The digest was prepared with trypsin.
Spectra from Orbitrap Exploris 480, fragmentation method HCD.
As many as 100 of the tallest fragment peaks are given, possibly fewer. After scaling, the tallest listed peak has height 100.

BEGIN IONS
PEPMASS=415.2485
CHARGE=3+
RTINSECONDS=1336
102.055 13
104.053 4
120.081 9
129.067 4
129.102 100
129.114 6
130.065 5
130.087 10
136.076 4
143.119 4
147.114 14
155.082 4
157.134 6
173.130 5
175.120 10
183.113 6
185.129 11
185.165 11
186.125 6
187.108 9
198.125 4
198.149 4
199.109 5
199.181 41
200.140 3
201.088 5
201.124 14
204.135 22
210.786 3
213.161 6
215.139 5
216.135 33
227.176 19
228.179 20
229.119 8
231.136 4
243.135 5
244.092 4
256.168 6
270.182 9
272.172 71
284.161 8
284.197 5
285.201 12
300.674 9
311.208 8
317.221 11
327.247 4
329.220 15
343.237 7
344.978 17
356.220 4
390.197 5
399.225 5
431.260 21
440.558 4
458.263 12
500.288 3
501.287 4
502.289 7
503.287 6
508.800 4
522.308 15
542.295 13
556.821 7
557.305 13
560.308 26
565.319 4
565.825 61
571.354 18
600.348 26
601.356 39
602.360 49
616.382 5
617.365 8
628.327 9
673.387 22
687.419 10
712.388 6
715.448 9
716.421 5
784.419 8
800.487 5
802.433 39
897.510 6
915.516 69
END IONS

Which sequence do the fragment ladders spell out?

For the precursor at m/z 415.2485 in charge state 3+, the neutral mass is 1242.724 Da.

y series, reading in from the C-terminus, initial value water plus a proton (19.018):
y1 147.114: +128.096 = K
y2 204.135: +57.021 = G
y3 317.221: +113.086 = L/I
y4 431.260: +114.039 = N
y5 560.308: +129.048 = E
y6 673.387: +113.079 = L/I
y7 802.433: +129.046 = E
y8 915.516: +113.083 = L/I
Gap between the last y ion and the whole peptide (MH+): 328.21 = an open gap

b series | from N-terminus | start H+ (1.007):
b2 201.124: +200.117 = a gap, perhaps L/I + S, or T + V
b3 329.220: +128.096 = K
b5 571.354: +242.134 = a gap, perhaps E + L/I, or K + N

Partial sequence: {200.117}KLELENLGK. L stands for leucine or isoleucine, which have the same mass.

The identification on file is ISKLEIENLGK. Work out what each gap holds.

The gap of 200.117 is IS, calculated 200.116.
Calculated mass 1242.718 Da; observed 1242.724 Da.

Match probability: 0.99
Fragment annotation: {"y1-H2O": 129.102, "y8": 915.516, "y10++": 565.825, "y7": 802.433, "y4++": 216.135, "y5": 560.308, "y2": 204.135, "y6": 673.387, "y4": 431.260, "b5": 571.354, "b3": 329.220, "y9++": 522.308, "b2": 201.124, "y1": 147.114, "immonium E": 102.055, "y5-H2O": 542.295, "y10-NH3++": 557.305, "y8++": 458.263, "y3": 317.221, "y1-NH3": 130.087, "y2-NH3": 187.108, "b3-H2O": 311.208, "y7-H2O": 784.419, "y10-H2O++": 556.821, "y8-H2O": 897.510, "y2-H2O": 186.125, "b2-H2O": 183.113, "int LE-CO": 215.139, "a2": 173.130, "int LE": 243.135, "int EN": 244.092, "int LEI": 356.220}